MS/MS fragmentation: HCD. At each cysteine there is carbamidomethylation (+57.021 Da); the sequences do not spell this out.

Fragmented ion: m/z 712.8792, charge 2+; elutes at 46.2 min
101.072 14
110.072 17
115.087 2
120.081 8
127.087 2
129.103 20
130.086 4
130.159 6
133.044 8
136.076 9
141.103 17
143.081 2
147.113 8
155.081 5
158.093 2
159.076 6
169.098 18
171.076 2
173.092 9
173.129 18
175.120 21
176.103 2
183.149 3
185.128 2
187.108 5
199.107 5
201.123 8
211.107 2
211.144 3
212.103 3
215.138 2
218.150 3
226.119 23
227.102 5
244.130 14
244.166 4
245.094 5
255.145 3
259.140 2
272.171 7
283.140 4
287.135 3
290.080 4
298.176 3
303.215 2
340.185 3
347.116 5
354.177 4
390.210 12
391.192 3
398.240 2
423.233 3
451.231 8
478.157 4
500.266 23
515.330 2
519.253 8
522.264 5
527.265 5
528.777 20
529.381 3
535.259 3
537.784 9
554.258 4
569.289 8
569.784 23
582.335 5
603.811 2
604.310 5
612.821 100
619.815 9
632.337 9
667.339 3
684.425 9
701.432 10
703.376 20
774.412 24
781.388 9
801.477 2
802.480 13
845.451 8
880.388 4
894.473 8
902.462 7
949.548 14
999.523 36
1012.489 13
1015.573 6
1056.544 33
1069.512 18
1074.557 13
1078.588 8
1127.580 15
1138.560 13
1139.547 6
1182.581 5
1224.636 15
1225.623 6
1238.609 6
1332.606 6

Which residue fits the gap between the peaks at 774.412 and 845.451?
Difference 71.039, in line with alanine (A) (residue mass 71.037).

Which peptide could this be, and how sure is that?
SLPAGPGAAALEGGTR
Match probability: 99%

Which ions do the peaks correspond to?
mz,ion
115.087,internal AA-CO
127.087,internal GP-CO
141.103,internal PA-CO
143.081,internal AA
155.081,internal GP
158.093,y1-NH3
159.076,internal GT
169.098,internal PA
173.129,a2
175.120,y1
183.149,internal LP-CO
185.128,internal AL
201.123,b2
211.144,internal LP
212.103,internal GPG
226.119,internal PAG
259.140,y2-NH3
283.140,internal AGPG
298.176,b3
390.210,y4
423.233,y9++
451.231,internal PAGPGA
500.266,y11++
519.253,y5
528.777,y12++
603.811,y14-H2O++
604.310,y14-NH3++
612.821,y14++
632.337,y6
703.376,y7
774.412,y8
845.451,y9
999.523,y11
1056.544,y12
1074.557,b13-H2O
1127.580,y13
1224.636,y14

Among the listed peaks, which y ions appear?
y1, y4, y5, y6, y7, y8, y9, y11, y12, y13 and y14.

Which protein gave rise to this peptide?
Cystin-1 (CYS1, Q717R9), residues 20 to 35.